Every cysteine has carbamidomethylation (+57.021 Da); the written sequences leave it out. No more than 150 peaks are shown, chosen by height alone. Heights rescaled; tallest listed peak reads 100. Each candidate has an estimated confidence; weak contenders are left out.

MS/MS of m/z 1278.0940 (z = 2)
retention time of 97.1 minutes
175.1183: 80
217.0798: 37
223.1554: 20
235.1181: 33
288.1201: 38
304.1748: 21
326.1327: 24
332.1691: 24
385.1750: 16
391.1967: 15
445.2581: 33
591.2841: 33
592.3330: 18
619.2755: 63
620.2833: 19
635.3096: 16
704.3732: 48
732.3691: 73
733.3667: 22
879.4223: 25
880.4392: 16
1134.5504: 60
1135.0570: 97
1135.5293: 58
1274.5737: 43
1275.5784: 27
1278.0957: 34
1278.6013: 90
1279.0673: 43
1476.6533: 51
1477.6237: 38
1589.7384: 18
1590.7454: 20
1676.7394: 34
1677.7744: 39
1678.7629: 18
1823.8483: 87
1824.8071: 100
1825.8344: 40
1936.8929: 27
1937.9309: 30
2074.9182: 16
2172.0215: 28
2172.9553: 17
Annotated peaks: [(1135.06, "y19++ iso1"), (1278.60, "parent++ iso1"), (1823.85, "y15"), (175.12, "y1"), (732.37, "b7"), (619.28, "b6"), (1134.55, "y19++"), (1476.65, "y12"), (704.37, "a7"), (1274.57, "y10"), (288.12, "b3"), (217.08, "b2"), (1676.74, "y14"), (1278.10, "parent++"), (235.12, "PH internal"), (445.26, "PPHI internal"), (591.28, "a6"), (1936.89, "y16"), (1275.58, "y10 iso1"), (879.42, "b8"), (332.17, "PPH internal"), (733.37, "b7 iso1"), (1590.75, "y13 iso1"), (620.28, "b6 iso1"), (1589.74, "y13"), (385.18, "b4"), (635.31, "y5"), (391.20, "y3")]
Best candidate: SEAPPHIFSISDNAYQYMLTDR (firm, 99%)
Modifications: none
Mass error: -2.5 ppm
Precursor neutral mass: 2554.173 Da
Residues the ladder does not order: S1-E2, P5-H6, S11-D12, N13-Y17, M18-L19, T20-D21

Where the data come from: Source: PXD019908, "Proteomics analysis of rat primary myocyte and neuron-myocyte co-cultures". The sample originates from Rattus norvegicus. Enzyme: trypsin. The measurements were made on Q Exactive.